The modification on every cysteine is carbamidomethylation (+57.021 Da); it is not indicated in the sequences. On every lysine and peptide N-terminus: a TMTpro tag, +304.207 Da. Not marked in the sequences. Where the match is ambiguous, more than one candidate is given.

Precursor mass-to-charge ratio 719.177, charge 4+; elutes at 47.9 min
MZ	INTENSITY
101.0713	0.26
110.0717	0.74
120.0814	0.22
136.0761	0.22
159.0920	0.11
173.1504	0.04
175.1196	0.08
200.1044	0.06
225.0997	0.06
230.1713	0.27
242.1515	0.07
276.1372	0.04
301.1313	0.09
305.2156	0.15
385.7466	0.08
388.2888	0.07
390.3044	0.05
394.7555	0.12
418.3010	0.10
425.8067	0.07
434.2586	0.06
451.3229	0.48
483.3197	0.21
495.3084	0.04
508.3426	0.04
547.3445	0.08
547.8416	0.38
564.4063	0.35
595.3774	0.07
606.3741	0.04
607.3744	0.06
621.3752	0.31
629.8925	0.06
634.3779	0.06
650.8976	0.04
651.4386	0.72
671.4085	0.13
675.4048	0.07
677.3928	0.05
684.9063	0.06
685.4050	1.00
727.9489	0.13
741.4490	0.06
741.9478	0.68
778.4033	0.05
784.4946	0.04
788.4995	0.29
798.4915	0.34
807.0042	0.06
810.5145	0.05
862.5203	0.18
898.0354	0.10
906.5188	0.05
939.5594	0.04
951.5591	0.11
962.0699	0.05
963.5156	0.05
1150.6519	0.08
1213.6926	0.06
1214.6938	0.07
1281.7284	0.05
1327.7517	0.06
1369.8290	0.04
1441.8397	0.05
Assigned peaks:
101.0713  Q immonium
110.0717  H immonium
120.0814  F immonium
136.0761  Y immonium
200.1044  QA internal
225.0997  HS internal
242.1515  QL internal
276.1372  FQ internal
301.1313  YH internal
305.2156  intact tag
385.7466  y4-18^2
390.3044  a1
394.7555  y4^2
418.3010  b1
425.8067  b2^2
451.3229  y1
483.3197  b3^2
547.8416  b4^2
564.4063  y2
621.3752  b5^2
651.4386  y3
685.4050  b6^2
741.9478  b7^2
788.4995  y4
798.4915  b8^2
862.5203  b9^2
898.0354  b10^2
951.5591  y5
962.0699  b11^2
1150.6519  y7
Suggested sequence: IKDEFQLLQAQYHSLK
Posterior probability: 99%
Modified residues: only the fixed ones
Elemental formula: C114[13C]21H216N26[15N]6O35
Explained intensity: 77%
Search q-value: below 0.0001
From protein: TLE family member 5 (Tle5, P63002)
Taxon: Mus musculus
Measured neutral mass: 2872.679 Da

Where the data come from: The sample was taken from Mus musculus. Sample details: material: medial prefrontal cortex. For digestion, trypsin was used. Data were collected on Orbitrap Fusion Lumos.